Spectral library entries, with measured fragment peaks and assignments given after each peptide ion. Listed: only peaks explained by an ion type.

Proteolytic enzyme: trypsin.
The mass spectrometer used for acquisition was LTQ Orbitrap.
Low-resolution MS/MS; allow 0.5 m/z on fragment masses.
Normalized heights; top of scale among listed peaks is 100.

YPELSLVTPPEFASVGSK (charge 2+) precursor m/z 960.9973
390.31 12 y4 or b3
477.40 4 y5
657.47 4 y13-H2O++
675.27 4 a6
695.41 6 y7
1018.53 100 y10
1019.58 71 y10 isotope
1119.71 95 y11
1120.67 67 y11 isotope
1345.68 7 a12
1660.87 5 y16
Est. probability: 95%